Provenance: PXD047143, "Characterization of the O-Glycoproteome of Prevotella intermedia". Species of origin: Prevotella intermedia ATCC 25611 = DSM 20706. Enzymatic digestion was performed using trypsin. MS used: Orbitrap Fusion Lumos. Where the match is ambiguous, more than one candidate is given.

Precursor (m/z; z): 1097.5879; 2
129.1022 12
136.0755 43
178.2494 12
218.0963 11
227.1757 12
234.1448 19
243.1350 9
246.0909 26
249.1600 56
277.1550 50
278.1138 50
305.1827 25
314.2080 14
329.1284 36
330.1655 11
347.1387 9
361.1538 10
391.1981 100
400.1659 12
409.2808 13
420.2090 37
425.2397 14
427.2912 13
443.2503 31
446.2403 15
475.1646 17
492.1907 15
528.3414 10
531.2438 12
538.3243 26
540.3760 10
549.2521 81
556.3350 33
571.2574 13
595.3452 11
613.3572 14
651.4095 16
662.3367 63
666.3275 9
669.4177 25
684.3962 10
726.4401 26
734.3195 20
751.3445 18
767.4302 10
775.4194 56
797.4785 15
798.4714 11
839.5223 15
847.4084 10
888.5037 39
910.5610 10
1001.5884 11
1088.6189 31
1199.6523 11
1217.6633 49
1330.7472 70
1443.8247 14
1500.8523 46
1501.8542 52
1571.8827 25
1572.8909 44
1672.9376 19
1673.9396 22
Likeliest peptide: LYNMTAGIIESLLLIEDASK
ID confidence: toss-up, 50%
Competing matches: LYNMTAGIIESLLLLEDASK, toss-up, 50%
Neutral mass: 2193.161 Da
Marked peaks, taking the likeliest candidate: 234.1448 -> y2+ +SK | 305.1827 -> y3+ +A | 420.2090 -> y4+ +D | 549.2521 -> y5+ +E | 662.3367 -> y6+ +I | 775.4194 -> y7+ +L | 888.5037 -> y8+ +L | 1001.5884 -> y9+ +L | 1088.6189 -> y10+ +S | 1217.6633 -> y11+ +E | 1330.7472 -> y12+ +I | 1443.8247 -> y13+ +I | 1500.8523 -> y14+ +G | 1571.8827 -> y15+ +A | 1672.9376 -> y16+ +T | 277.1550 -> b2+ +LY | 391.1981 -> b3+ +N | 751.3445 -> b7+ | 129.1022 -> y1-H2O+ | 531.2438 -> y5-H2O+ | 1199.6523 -> y11-H2O+ | 734.3195 -> b7-NH3+ | 847.4084 -> b8-NH3+ | 249.1600 -> a2+ | 218.0963 -> internal-NM-CO | 227.1757 -> internal-II | 243.1350 -> internal-IE | 246.0909 -> internal-NM | 278.1138 -> internal-YN | 314.2080 -> internal-SLL | 329.1284 -> internal-NMT-H2O | 330.1655 -> internal-IES | 347.1387 -> internal-NMT | 361.1538 -> internal-MTAG | 427.2912 -> internal-SLLL | 443.2503 -> internal-IIES | 136.0755 -> imm(Y) | 1501.8542 -> y14+ M+1 | 1572.8909 -> y15+ M+1 | 1673.9396 -> y16+ M+1